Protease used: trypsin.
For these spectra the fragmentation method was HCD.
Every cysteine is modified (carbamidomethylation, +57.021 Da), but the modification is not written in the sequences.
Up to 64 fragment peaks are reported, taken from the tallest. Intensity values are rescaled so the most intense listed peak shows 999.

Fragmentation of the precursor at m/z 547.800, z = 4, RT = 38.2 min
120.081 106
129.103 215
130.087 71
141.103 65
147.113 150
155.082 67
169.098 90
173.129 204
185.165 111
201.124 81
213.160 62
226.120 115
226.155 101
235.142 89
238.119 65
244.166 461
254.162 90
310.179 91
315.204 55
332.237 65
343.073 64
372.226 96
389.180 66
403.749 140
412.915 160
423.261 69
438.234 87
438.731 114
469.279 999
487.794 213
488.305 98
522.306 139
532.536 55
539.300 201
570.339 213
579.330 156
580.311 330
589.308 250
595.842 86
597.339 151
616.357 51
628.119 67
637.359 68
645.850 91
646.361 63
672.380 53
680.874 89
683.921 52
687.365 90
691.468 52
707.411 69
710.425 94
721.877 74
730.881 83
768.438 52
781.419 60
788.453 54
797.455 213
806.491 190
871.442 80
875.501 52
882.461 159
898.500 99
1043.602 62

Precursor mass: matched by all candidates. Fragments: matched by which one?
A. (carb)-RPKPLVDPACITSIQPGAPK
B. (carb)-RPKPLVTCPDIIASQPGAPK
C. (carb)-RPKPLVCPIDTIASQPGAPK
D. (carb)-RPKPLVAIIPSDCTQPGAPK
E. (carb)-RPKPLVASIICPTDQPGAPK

Choose A, (carb)-RPKPLVDPACITSIQPGAPK. b and y ion matches: 13 for A, 9 for B, 9 for C, 9 for D and 9 for E.

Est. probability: 0.90
Fragment ions: 129.103 [y_1-H2O], 130.087 [y_1-NH3], 141.103 [int(PA-CO)], 147.113 [y_1], 155.082 [int(PG)], 169.098 [int(PA)], 173.129 [int(SI-CO)], 185.165 [int(LV-CO)], 201.124 [int(SI)], 213.160 [int(LV)], 226.120 [int(QP)], 226.155 [y_2-H2O], 235.142 [y_5++], 244.166 [y_2], 315.204 [y_3], 372.226 [y_4], 469.279 [y_5], 580.311 [y_6-NH3], 589.308 [b_10++], 597.339 [y_6], 645.850 [b_11++], 687.365 [b_12-H2O++], 710.425 [y_7], 730.881 [b_13-H2O++], 797.455 [y_8], 882.461 [y_17++], 898.500 [y_9]